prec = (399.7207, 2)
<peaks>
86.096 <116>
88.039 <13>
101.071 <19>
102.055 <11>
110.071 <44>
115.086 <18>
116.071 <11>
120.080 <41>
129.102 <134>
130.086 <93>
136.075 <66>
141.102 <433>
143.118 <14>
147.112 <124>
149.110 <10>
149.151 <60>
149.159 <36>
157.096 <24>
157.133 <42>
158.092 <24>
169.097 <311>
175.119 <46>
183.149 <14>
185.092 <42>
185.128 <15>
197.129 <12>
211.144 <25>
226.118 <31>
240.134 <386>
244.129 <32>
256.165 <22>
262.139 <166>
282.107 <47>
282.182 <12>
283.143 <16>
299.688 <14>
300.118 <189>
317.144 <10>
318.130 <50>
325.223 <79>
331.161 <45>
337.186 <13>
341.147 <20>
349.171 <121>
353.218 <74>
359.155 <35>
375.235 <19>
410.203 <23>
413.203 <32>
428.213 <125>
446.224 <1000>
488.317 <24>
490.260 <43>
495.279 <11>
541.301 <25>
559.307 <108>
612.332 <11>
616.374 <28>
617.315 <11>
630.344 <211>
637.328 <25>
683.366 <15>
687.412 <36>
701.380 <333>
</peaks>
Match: PAALPSDK
Posterior probability: 99%
Mods: none
Chemical formula: C35H59N9O12
Calculated mass: 797.4283 Da
Error: -1.8 ppm
Matched intensity: 84%
Backbone bonds with an ion: 7 of 7
Protein: Sterol 26-hydroxylase, mitochondrial (CYP27A1, Q02318)
Protein positions: 32-39
Order taken from the database: none
Annotation: 446.224: y4 | 141.102: a2 | 240.134: b3 | 701.380: y7 | 169.097: b2 | 630.344: y6 | 300.118: internal PSD | 262.139: y2 | 129.102: y1-18 | 428.213: y4-18 | 147.112: y1 | 349.171: y3 | 86.096: Imm-L/I | 559.307: y5 | 130.086: y1-17 | 325.223: a4 | 353.218: b4 | 282.107: internal PSD-18 | 331.161: y3-18 | 157.133: internal AL-28 | 185.092: internal PS | 413.203: internal LPSD | 244.129: y2-18 | 211.144: internal LP | 541.301: y5-18 | 157.096: internal PS-28 | 256.165: internal AAL | 185.128: internal AL | 683.366: y7-18 | 183.149: internal LP-28 | 88.039: Imm-D | 282.182: internal ALP | 612.332: y6-18

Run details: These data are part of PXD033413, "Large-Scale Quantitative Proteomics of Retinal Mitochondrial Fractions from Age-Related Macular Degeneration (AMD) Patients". Sample species: Homo sapiens. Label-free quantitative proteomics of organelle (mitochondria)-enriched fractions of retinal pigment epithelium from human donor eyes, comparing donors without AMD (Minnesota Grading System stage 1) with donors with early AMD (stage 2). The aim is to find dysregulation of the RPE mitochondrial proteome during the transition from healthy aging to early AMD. Sample conditions: material: retinal pigment epithelium, organelle-enriched fraction; clinical group: early AMD (Minnesota Grading System stage 2). Proteolysis was carried out with trypsin. Data acquired on Orbitrap Fusion Lumos.